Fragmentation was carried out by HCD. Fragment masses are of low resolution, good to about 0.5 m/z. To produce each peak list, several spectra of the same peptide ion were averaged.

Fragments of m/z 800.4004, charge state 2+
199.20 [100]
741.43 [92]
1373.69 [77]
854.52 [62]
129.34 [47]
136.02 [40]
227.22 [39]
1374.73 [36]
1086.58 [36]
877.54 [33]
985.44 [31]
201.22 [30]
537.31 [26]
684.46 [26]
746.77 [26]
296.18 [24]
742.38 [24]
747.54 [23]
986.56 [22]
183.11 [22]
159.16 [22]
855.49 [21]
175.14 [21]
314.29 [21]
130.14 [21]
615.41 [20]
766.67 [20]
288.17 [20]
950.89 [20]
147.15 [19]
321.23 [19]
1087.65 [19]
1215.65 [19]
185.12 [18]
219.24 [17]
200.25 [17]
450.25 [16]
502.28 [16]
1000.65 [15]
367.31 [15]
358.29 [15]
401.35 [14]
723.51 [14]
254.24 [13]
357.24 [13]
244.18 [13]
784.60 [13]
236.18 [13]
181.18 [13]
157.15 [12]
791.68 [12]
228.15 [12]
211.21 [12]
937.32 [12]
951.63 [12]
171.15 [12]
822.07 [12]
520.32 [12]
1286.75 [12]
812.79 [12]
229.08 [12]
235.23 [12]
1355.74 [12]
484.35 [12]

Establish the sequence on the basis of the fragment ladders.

Precursor m/z 800.4004 at 2+ works out to 1598.786 Da neutral mass.

y series, read from the C-terminus, beginning at water plus a proton (19.018):
y1 147.15: +128.13 = K/Q
y3 321.23: +174.08 = possibly A + C, or S + S
y4 450.25: +129.02 = E
y5 537.31: +87.06 = S
y6 684.46: +147.15 = F
y7 741.43: +56.97 = G
y8 854.52: +113.09 = L/I
y9 985.44: +130.92 = M
y10 1086.58: +101.14 = T
y11 1215.65: +129.07 = E
y12 1286.75: +71.10 = A
y13 1373.69: +86.94 = S
The gap from the last y ion to the whole peptide (MH+) is 226.10, which corresponds to possibly E + P, or L/I + L/I

The b ladder begins at 1.007 (a proton) and is read from the N-terminus:
b2 227.22: +226.21 = possibly E + P, or L/I + L/I
b3 314.29: +87.07 = S
b? 615.41: +301.12 = possibly D + W

Sequence with mass gaps: {226.21}SAETMLGFSE{174.08}(K/Q). L is written for L/I.

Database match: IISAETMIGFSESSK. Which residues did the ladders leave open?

226.21: II, 226.168 by calculation
174.08: SS, 174.064 by calculation
Calculated mass 1598.786 Da; observed 1598.786 Da.

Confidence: 99%
Peak annotations: 147.15 is y1; 321.23 is y3; 450.25 is y4; 537.31 is y5; 684.46 is y6; 741.43 is y7; 854.52 is y8; 985.44 is y9; 1086.58 is y10; 1215.65 is y11; 1286.75 is y12; 1373.69 is y13; 227.22 is b2; 314.29 is b3; 615.41 is b6; 520.32 is y5-NH3; 296.18 is b3-H2O; 367.31 is b4-H2O; 199.20 is a2; 357.24 is a4; 791.68 is precursor-H2O²⁺; 742.38 is y7 M+1; 855.49 is y8 M+1; 986.56 is y9 M+1; 1087.65 is y10 M+1; 1374.73 is y13 M+1